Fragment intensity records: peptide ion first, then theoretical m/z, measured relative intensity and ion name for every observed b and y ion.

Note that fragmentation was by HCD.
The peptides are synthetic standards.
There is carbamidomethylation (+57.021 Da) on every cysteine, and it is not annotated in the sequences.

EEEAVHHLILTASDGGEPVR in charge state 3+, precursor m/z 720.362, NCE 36
- 175.119,0.22 <y1>
- 259.092,0.19 <b2>
- 371.240,0.35 <y3>
- 388.135,0.04 <b3>
- 416.683,0.06 <b7++>
- 459.172,0.02 <b4>
- 473.225,0.19 <b8++>
- 500.283,0.02 <y4>
- 529.767,0.11 <b9++>
- 557.304,0.10 <y5>
- 586.309,0.02 <b10++>
- 614.326,1.00 <y6>
- 695.299,0.13 <b6>
- 729.353,0.37 <y7>
- 801.423,0.02 <y15++>
- 816.385,0.67 <y8>
- 832.358,0.34 <b7>
- 887.422,0.47 <y9>
- 945.442,0.26 <b8>
- 988.469,0.52 <y10>
- 1058.526,0.13 <b9>
- 1101.553,0.29 <y11>
- 1214.638,0.12 <y12>
- 1327.722,0.06 <y13>
- 1464.781,0.02 <y14>

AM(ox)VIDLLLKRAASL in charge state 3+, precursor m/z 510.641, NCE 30
- 132.102,0.03 <y1>
- 219.080,0.29 <b2>
- 219.134,0.04 <y2>
- 318.148,0.06 <b3>
- 323.206,0.01 <y6++>
- 379.748,0.04 <y7++>
- 436.290,0.05 <y8++>
- 492.832,0.20 <y9++>
- 517.309,0.07 <y5>
- 546.259,0.02 <b5>
- 550.345,0.22 <y10++>
- 606.887,0.47 <y11++>
- 645.404,0.13 <y6>
- 656.422,1.00 <y12++>
- 729.939,0.08 <y13++>
- 758.488,0.14 <y7>
- 871.572,0.06 <y8>
- 984.656,0.01 <y9>
- 1099.683,0.06 <y10>

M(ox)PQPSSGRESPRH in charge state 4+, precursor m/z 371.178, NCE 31
- 156.077,0.65 <y1>
- 205.119,0.03 <y3++>
- 245.095,0.08 <b2>
- 248.635,0.04 <y4++>
- 309.158,0.56 <y8+++>
- 312.178,0.02 <y2>
- 338.169,0.03 <y9+++>
- 370.520,0.44 <y10+++>
- 373.154,0.12 <b3>
- 409.231,0.12 <y3>
- 419.718,0.24 <y7++>
- 463.234,0.92 <y8++>
- 496.263,0.06 <y4>
- 506.750,1.00 <y9++>
- 555.276,0.53 <y10++>
- 619.305,0.07 <y11++>
- 625.305,0.07 <y5>

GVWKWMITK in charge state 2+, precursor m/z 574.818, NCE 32
- 147.113,0.56 <y1>
- 157.097,0.20 <b2>
- 248.160,0.69 <y2>
- 343.176,0.12 <b3>
- 361.245,0.21 <y3>
- 403.733,0.06 <y6++>
- 471.271,0.06 <b4>
- 492.285,0.24 <y4>
- 496.773,0.76 <y7++>
- 501.765,0.01 <b8++>
- 546.307,0.07 <y8++>
- 657.351,0.11 <b5>
- 678.364,1.00 <y5>
- 788.391,0.24 <b6>
- 806.459,0.60 <y6>
- 901.475,0.16 <b7>
- 992.539,0.51 <y7>
- 1002.523,0.06 <b8>

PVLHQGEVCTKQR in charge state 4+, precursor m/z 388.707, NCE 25
- 175.119,0.08 <y1>
- 197.128,0.15 <b2>
- 216.140,0.02 <y3++>
- 224.139,0.27 <b4++>
- 266.664,0.05 <y4++>
- 288.169,0.17 <b5++>
- 303.178,0.21 <y2>
- 310.213,0.07 <b3>
- 316.679,0.04 <b6++>
- 326.499,0.01 <y8+++>
- 346.679,0.32 <y5++>
- 369.185,0.07 <y9+++>
- 381.201,0.12 <b7++>
- 396.213,0.32 <y6++>
- 414.872,0.92 <y10+++>
- 430.735,0.05 <b8++>
- 431.272,0.16 <y3>
- 447.271,0.24 <b4>
- 452.566,0.85 <y11+++>
- 460.735,0.10 <y7++>
- 485.589,1.00 <y12+++>
- 489.245,0.95 <y8++>
- 510.750,0.01 <b9++>
- 532.320,0.24 <y4>
- 553.275,0.44 <y9++>
- 621.804,0.34 <y10++>
- 678.346,0.03 <y11++>
- 692.351,0.21 <y5>
- 761.394,0.04 <b7>
- 791.419,0.07 <y6>
- 860.462,0.02 <b8>
- 920.462,0.01 <y7>
- 977.483,0.03 <y8>

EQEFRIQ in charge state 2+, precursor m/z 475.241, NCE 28
- 147.076,0.35 <y1>
- 258.108,0.08 <b2>
- 260.160,0.14 <y2>
- 416.262,0.46 <y3>
- 563.330,0.65 <y4>
- 690.321,0.04 <b5>
- 692.373,1.00 <y5>
- 803.405,0.16 <b6>
- 820.431,0.03 <y6>

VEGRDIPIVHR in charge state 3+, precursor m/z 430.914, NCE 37
- 156.593,0.03 <y2++>
- 175.119,0.75 <y1>
- 206.127,0.02 <y3++>
- 229.118,0.07 <b2>
- 279.138,0.13 <b5++>
- 311.195,0.08 <y5++>
- 312.178,0.32 <y2>
- 335.680,0.01 <b6++>
- 384.206,0.02 <b7++>
- 411.246,0.91 <y3>
- 442.241,0.14 <b4>
- 490.282,0.05 <b9++>
- 524.330,0.47 <y4>
- 531.812,0.27 <y9++>
- 557.268,1.00 <b5>
- 596.333,0.38 <y10++>
- 621.383,0.56 <y5>
- 670.352,0.53 <b6>
- 734.467,0.07 <y6>
- 767.405,0.01 <b7>
- 849.494,0.04 <y7>
- 880.489,0.10 <b8>

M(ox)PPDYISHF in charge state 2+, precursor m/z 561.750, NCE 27
- 166.086,0.17 <y1>
- 245.095,0.17 <b2>
- 303.145,0.14 <y2>
- 390.177,0.15 <y3>
- 439.706,0.46 <y7++>
- 479.210,0.07 <b8++>
- 488.232,0.34 <y8++>
- 503.261,0.10 <y4>
- 666.325,0.12 <y5>
- 781.352,0.17 <y6>
- 820.355,0.05 <b7>
- 878.404,1.00 <y7>
- 975.457,0.26 <y8>

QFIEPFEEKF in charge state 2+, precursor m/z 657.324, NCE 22
- 166.086,0.37 <y1>
- 276.134,0.50 <b2>
- 294.181,0.07 <y2>
- 389.218,0.10 <b3>
- 398.697,0.10 <y6++>
- 423.224,0.07 <y3>
- 518.261,0.07 <b4>
- 552.266,0.07 <y4>
- 796.388,1.00 <y6>
- 1148.562,0.03 <b9>
- 1185.583,0.03 <y9>

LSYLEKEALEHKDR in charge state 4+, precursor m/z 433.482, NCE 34
- 175.119,0.85 <y1>
- 201.123,0.18 <b2>
- 278.154,0.79 <y4++>
- 290.146,0.29 <y2>
- 342.675,0.09 <y5++>
- 364.187,0.15 <b3>
- 375.872,0.06 <y9+++>
- 399.217,0.12 <y6++>
- 418.241,0.65 <y3>
- 434.735,0.29 <y7++>
- 456.581,0.38 <y11+++>
- 499.257,0.35 <y8++>
- 510.935,0.35 <y12+++>
- 539.946,0.47 <y13+++>
- 555.300,0.74 <y4>
- 563.304,0.91 <y9++>
- 627.826,0.74 <y10++>
- 684.367,1.00 <y11++>
- 797.426,0.24 <y6>
- 868.464,0.35 <y7>
- 997.506,0.32 <y8>
- 1125.601,0.06 <y9>

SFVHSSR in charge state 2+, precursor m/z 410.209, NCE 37
- 175.119,0.71 <y1>
- 235.108,0.42 <b2>
- 243.625,0.86 <y4++>
- 262.151,0.15 <y2>
- 293.159,0.10 <y5++>
- 349.183,0.99 <y3>
- 486.242,1.00 <y4>
- 585.310,0.59 <y5>